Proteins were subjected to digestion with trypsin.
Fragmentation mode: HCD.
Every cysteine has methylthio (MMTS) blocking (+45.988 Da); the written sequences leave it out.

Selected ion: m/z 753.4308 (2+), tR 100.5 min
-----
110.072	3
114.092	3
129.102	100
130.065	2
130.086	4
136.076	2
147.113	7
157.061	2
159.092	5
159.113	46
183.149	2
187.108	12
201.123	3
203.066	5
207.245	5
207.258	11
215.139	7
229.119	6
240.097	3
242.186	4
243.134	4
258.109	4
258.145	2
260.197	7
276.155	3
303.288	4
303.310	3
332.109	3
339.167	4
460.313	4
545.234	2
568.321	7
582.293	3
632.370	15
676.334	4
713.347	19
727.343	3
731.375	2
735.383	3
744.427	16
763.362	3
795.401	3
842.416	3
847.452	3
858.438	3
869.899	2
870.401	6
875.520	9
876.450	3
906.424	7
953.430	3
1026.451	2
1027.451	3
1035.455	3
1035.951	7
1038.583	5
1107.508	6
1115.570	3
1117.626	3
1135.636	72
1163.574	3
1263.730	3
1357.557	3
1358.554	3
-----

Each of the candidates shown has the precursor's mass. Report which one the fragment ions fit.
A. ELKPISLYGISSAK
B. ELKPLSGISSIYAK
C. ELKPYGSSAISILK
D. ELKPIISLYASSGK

ELKPYGSSAISILK, option C. b and y ions matched: 7 for A, 7 for B, 10 for C and 7 for D.

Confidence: near certain, 99%
Interpreted peaks:
mz,ion
129.102,y1-H2O
1135.636,y11
744.427,p-H2O(2+)
632.370,y12(2+)
875.520,y9
568.321,y11(2+)
147.113,y1
215.139,a2
260.197,y2
1038.583,y10
242.186,y2-H2O
460.313,y4
130.086,y1-NH3
243.134,b2
1263.730,y12
1117.626,y11-H2O
1115.570,b11-H2O
136.076,imm. Y